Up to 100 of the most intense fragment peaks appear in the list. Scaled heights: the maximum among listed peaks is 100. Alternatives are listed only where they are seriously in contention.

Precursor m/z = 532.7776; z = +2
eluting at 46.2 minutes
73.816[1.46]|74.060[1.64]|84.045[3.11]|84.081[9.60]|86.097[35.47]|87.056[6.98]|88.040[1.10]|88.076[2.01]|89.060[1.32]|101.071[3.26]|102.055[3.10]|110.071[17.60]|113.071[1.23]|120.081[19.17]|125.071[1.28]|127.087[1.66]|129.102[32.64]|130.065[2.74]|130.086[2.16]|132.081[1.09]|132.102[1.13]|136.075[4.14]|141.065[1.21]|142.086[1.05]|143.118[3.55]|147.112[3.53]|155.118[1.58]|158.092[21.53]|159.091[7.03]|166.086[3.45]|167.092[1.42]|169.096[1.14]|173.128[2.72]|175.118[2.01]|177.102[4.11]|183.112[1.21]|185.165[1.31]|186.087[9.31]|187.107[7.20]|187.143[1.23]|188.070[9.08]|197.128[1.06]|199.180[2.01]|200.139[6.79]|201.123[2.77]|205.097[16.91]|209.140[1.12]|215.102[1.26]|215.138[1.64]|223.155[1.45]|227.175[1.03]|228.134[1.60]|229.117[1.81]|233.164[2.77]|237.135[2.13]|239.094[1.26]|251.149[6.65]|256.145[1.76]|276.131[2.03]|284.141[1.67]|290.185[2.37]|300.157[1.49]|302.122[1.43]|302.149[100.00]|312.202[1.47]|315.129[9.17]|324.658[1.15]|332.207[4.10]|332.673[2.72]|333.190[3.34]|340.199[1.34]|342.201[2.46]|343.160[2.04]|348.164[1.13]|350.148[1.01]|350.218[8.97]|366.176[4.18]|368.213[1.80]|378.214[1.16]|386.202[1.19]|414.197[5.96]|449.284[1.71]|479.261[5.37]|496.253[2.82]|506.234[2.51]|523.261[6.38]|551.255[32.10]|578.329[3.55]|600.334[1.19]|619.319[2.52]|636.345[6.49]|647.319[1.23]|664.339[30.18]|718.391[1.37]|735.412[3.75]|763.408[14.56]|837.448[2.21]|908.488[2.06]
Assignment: no peptide assigned

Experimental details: Protease: trypsin. Fragmentation mode: HCD.